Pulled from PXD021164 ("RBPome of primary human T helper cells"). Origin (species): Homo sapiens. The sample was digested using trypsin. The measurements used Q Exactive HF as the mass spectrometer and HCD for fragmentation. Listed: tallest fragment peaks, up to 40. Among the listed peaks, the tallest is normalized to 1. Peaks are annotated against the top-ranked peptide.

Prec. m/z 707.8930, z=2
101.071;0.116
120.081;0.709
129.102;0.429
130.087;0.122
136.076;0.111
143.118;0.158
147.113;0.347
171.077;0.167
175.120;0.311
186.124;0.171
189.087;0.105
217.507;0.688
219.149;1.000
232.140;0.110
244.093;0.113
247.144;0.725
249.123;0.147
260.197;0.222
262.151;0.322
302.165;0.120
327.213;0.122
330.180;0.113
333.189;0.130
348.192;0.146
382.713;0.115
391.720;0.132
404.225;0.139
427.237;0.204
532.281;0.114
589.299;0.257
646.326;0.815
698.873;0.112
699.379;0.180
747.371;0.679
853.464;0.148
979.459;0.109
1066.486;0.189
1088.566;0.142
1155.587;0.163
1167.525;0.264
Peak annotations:
imm Q 101.07
y(1)-18 129.10
y(1)-17 130.09
y(1) 147.11
y(2) 260.20
b(2) 327.21
b(6)-18^2+ 382.71
b(6)^2+ 391.72
b(7)^2+ 427.24
p-17^2+ 699.38
b(7) 853.46
y(10) 1088.57
b(10) 1155.59
Candidate sequences:
1) [+57.0215]-RIPWTAASSQLK (doubtful)